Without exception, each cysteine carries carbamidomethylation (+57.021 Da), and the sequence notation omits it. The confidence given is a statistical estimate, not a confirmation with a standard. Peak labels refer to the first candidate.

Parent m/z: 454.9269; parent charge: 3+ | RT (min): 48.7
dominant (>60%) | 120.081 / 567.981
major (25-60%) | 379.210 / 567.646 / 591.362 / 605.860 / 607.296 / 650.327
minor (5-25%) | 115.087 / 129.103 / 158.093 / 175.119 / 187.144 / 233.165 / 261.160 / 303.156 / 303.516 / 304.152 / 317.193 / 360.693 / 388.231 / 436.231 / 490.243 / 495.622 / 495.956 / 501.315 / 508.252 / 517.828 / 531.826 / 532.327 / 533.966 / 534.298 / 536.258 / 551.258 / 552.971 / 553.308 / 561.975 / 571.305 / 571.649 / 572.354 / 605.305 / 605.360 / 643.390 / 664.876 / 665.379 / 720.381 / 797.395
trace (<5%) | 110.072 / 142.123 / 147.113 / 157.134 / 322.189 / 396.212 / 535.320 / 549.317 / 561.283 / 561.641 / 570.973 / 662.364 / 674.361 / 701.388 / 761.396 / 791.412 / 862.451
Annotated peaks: 175.119 -> y1 +R | 501.315 -> y5 | 572.354 -> y6 +A | 643.390 -> y7 +A | 536.258 -> b5 | 607.296 -> b6 +A | 304.152 -> b6++ | 720.381 -> b7 +L | 360.693 -> b7++ | 791.412 -> b8 +A | 396.212 -> b8++ | 862.451 -> b9 +A | 158.093 -> y1-NH3 | 110.072 -> imm. H
Peptide call: HNAVNALAAVAVGR (0.90)
Modifications: none | Calculated monoisotopic mass: 1361.7528 Da | Source protein: UDP-N-acetylmuramoyl-tripeptide--D-alanyl-D-alanine ligase (murF, A0A3D9IRP8) | Neutral mass: 1361.759 Da

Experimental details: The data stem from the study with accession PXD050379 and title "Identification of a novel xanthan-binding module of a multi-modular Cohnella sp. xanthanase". The biological material was derived from Cohnella sp. Conditions of this sample: strain: 56 VKM B-36720; genome: JAZDQE000000000; material: culture supernatant (secretome); extract: in-gel tryptic digest. The peptides come from proteins digested with trypsin. The measurements used Q Exactive HF as the mass spectrometer and HCD for fragmentation.